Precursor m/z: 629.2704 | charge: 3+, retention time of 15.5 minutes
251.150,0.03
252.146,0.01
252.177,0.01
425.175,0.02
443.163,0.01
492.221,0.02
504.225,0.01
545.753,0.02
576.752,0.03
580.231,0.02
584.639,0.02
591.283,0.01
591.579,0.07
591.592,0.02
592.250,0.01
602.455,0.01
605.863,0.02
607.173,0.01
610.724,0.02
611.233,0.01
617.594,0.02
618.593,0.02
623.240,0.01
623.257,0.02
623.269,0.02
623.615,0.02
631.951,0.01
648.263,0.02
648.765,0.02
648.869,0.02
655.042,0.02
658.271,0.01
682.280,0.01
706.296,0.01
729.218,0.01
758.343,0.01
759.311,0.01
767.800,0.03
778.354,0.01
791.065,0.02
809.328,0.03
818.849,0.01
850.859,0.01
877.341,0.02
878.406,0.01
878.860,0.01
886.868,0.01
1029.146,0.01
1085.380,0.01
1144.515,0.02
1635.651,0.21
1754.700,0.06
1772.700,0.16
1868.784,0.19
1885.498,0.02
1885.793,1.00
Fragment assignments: 251.150: b2 | 425.175: int. HTGE | 492.221: y4 | 591.283: y5 | 610.724: y9²⁺ | 623.269: precursor-H2O³⁺ | 648.263: b10²⁺ | 648.765: b10²⁺ 13C | 767.800: y12²⁺ | 809.328: y13-H2O²⁺ | 886.868: y14²⁺ | 1635.651: y13 | 1754.700: y14-H2O | 1772.700: y14 | 1885.793: precursor
Best match: IHTGEKPY[Phospho]EC[Carbamidomethyl]VQC[Carbamidomethyl]GK (confidence 90%)
Mods: phosphorylation on Y8, carbamidomethylation on C10 and carbamidomethylation on C13 | Monoisotopic mass: 1884.7900 Da | Intensity explained: 66% | Backbone bonds with an ion: 6 of 14 | From protein: Zinc finger protein 24 (ZNF24, P17028) | Residues: 328-342 | Protein's organism: Homo sapiens | Neutral mass: 1884.789 Da

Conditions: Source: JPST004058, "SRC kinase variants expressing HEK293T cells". The analysed material came from Homo sapiens. Recorded for this sample: strain: HEK293T; material: cell lysate; extract: TiO2 phosphopeptide enrichment. Digestion protease: trypsin.